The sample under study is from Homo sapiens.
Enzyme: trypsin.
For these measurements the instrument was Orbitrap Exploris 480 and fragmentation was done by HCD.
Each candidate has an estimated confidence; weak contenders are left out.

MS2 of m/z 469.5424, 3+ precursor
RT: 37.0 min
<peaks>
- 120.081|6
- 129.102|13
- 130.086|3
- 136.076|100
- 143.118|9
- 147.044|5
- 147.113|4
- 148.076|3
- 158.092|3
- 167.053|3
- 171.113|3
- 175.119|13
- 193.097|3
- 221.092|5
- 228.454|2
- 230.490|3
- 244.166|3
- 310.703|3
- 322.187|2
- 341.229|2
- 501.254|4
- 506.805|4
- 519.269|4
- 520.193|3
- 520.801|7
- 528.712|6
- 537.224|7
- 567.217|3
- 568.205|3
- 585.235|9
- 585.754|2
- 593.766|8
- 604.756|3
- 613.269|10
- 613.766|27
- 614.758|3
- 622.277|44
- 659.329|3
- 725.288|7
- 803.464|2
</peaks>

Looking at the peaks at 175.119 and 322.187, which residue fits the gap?
They sit 147.068 apart, and that matches phenylalanine (F) (residue mass 147.068).

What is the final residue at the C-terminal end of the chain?
Residue: arginine (R).

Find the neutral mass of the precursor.
The calculation (m/z − 1.00728) × 3 returns 1405.605 Da.

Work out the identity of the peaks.
136.076 imm Y, 622.277 y10(2+), 613.766 y10-17(2+), 175.119 y1, 143.118 internal GL-28, 593.766 y9(2+), 537.224 y8(2+), 528.712 y8-17(2+), 120.081 imm F, 221.092 b2, 193.097 a2, 171.113 internal GL, 158.092 y1-17, 322.187 y2

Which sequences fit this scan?
YGLNM[Oxidation]CRQCFR
Conf.: 99%

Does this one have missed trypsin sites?
The enzyme failed to cut after R7, giving a count of 1.

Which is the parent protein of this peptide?
Small ribosomal subunit protein uS14 (RPS29, P62273), residues 34 to 44.